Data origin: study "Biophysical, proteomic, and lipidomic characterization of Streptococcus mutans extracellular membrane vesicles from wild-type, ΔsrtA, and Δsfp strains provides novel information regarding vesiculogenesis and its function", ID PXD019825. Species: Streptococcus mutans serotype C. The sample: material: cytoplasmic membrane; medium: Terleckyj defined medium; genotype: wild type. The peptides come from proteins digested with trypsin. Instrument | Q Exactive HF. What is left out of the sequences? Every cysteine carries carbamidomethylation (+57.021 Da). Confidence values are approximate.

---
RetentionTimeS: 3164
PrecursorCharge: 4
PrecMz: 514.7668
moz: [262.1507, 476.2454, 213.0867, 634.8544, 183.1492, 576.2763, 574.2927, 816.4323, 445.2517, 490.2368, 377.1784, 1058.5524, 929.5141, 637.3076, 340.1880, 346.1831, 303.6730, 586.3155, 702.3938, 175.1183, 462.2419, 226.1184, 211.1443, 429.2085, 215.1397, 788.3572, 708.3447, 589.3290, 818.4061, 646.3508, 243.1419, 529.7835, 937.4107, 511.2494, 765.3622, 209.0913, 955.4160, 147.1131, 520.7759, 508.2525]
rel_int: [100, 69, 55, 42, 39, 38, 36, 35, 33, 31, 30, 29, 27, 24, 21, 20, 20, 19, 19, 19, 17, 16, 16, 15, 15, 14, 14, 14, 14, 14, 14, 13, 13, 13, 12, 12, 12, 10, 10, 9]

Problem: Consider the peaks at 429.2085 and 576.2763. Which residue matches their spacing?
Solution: For a gap of 147.0678, the match is phenylalanine (F), with residue mass 147.0684.

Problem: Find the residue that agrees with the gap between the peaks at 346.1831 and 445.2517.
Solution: Spacing 99.0686 -> valine (V), residue mass 99.0684.

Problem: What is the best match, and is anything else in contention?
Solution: NKGEFPDPIEINKEVGNR
How sure: 99%
Not ruled out: none in contention

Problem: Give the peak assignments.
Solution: y1 175.1183; int(PI-CO) 183.1492; int(PI) 211.1443; int(PD) 213.0867; b2-NH3 226.1184; b2 243.1419; int(PIE) 340.1880; y3 346.1831; b4 429.2085; y4 445.2517; y9-H2O(2+) 520.7759; y9(2+) 529.7835; y5 574.2927; b5 576.2763; y11(2+) 634.8544; y6 702.3938; b7 788.3572; y7 816.4323; y8 929.5141; y9 1058.5524

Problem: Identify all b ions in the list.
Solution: b2, b4, b5 and b7.